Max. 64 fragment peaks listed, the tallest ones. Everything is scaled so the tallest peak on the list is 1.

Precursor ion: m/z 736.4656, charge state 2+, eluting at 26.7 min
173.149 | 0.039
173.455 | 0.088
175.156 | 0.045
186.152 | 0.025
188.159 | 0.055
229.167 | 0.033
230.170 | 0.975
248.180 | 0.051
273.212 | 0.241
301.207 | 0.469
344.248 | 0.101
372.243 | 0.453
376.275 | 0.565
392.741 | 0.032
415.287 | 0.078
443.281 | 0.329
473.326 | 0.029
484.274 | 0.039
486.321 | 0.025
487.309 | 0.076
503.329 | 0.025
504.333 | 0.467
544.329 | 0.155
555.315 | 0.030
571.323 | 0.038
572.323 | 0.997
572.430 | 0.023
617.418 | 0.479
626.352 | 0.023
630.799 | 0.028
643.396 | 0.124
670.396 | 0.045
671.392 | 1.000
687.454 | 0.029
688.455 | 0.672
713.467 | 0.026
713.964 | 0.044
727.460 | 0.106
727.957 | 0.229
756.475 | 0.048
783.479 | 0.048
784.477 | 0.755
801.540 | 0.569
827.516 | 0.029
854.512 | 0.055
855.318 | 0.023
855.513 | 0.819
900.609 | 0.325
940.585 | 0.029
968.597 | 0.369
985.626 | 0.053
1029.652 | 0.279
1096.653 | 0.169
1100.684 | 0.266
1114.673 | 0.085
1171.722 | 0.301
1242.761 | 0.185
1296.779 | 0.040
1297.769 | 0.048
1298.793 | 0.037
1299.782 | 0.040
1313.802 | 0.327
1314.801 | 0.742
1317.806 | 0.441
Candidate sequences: {"(+229.16)-AAAEVLALQK(+229.16)": "99%"}
PTMs: a TMT 6/10/11-plex tag on the N-terminus and a TMT 6/10/11-plex tag on K10; Explained intensity: 79%; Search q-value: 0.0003; Order not shown by the fragments: none
Ions assigned:
173.149 | 0.039 [?]
173.455 | 0.088 [?]
175.156 | 0.045 [?]
186.152 | 0.025 [?]
188.159 | 0.055 [?]
229.167 | 0.033 [?]
230.170 | 0.975 [cleaved tag]
248.180 | 0.051 [?]
273.212 | 0.241 [a1]
301.207 | 0.469 [b1]
344.248 | 0.101 [a2]
372.243 | 0.453 [b2]
376.275 | 0.565 [y1]
392.741 | 0.032 [?]
415.287 | 0.078 [a3]
443.281 | 0.329 [b3]
473.326 | 0.029 [?]
484.274 | 0.039 [?]
486.321 | 0.025 [y2-18]
487.309 | 0.076 [y2-17]
503.329 | 0.025 [?]
504.333 | 0.467 [y2]
544.329 | 0.155 [a4]
555.315 | 0.030 [?]
571.323 | 0.038 [?]
572.323 | 0.997 [b4]
572.430 | 0.023 [?]
617.418 | 0.479 [y3]
626.352 | 0.023 [?]
630.799 | 0.028 [?]
643.396 | 0.124 [a5]
670.396 | 0.045 [?]
671.392 | 1.000 [b5]
687.454 | 0.029 [?]
688.455 | 0.672 [y4]
713.467 | 0.026 [?]
713.964 | 0.044 [?]
727.460 | 0.106 [parent-18^2+]
727.957 | 0.229 [parent-17^2+]
756.475 | 0.048 [?]
783.479 | 0.048 [?]
784.477 | 0.755 [b6]
801.540 | 0.569 [y5]
827.516 | 0.029 [a7]
854.512 | 0.055 [?]
855.318 | 0.023 [?]
855.513 | 0.819 [b7]
900.609 | 0.325 [y6]
940.585 | 0.029 [?]
968.597 | 0.369 [b8]
985.626 | 0.053 [?]
1029.652 | 0.279 [y7]
1096.653 | 0.169 [b9]
1100.684 | 0.266 [y8]
1114.673 | 0.085 [?]
1171.722 | 0.301 [y9]
1242.761 | 0.185 [?]
1296.779 | 0.040 [?]
1297.769 | 0.048 [?]
1298.793 | 0.037 [?]
1299.782 | 0.040 [?]
1313.802 | 0.327 [?]
1314.801 | 0.742 [?]
1317.806 | 0.441 [?]

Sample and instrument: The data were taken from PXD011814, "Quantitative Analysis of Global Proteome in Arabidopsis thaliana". The specimen is from Arabidopsis thaliana. Sample conditions: material: seedling. Proteins were proteolysed with trypsin. The peptide ions were fragmented by HCD; the mass spectrometer was Q Exactive.